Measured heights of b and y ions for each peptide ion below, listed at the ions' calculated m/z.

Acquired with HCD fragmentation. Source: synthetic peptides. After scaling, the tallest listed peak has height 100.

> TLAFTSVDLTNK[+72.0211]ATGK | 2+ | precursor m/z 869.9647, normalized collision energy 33
147.113, 11 = y1+
204.134, 15 = y2+
215.139, 100 = b2+
286.176, 69 = b3+
305.182, 19 = y3+
376.219, 24 = y4+
433.245, 7 = b4+
534.292, 4 = b5+
576.335, 20 = y5+
603.322, 4 = y11++
690.378, 24 = y6+
791.426, 41 = y7+
835.420, 2 = b8+
904.510, 30 = y8+
1019.537, 70 = y9+
1118.605, 29 = y10+
1205.637, 55 = y11+
1306.685, 53 = y12+
1453.753, 18 = y13+
1524.790, 15 = y14+

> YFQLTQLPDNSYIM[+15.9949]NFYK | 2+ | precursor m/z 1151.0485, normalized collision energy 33
147.113, 8 = y1+
310.176, 16 = y2+
311.139, 53 = b2+
439.198, 100 = b3+
457.245, 13 = y3+
552.282, 24 = b4+
571.287, 23 = y4+
653.329, 14 = b5+
718.323, 39 = y5+
781.388, 10 = b6+
831.407, 17 = y6+
894.472, 8 = b7+
994.470, 8 = y7+
1081.502, 4 = y8+
1195.545, 15 = y9+
1310.572, 4 = y10+
1407.625, 88 = y11+
1520.709, 15 = y12+
1749.815, 4 = y14+

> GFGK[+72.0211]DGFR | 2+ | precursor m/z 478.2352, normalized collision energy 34
175.119, 16 = y1+
205.097, 16 = b2+
262.119, 2 = b3+
322.187, 2 = y2+
347.680, 4 = y5++
376.190, 2 = y6++
379.209, 49 = y3+
449.725, 1 = y7++
494.236, 46 = y4+
694.352, 15 = y5+
751.373, 100 = y6+

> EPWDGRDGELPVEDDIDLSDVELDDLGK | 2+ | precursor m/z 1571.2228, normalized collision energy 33
147.113, 29 = y1+
204.134, 88 = y2+
317.218, 98 = y3+
432.245, 100 = y4+
547.272, 63 = y5+
660.356, 57 = y6+
789.399, 41 = y7+
856.358, 29 = b7+
888.467, 46 = y8+
913.380, 21 = b8+
1003.494, 18 = y9+
1042.422, 42 = b9+
1090.526, 27 = y10+
1127.493, 26 = b20++
1155.506, 50 = b10+
1351.628, 18 = b12+
1595.697, 22 = b14+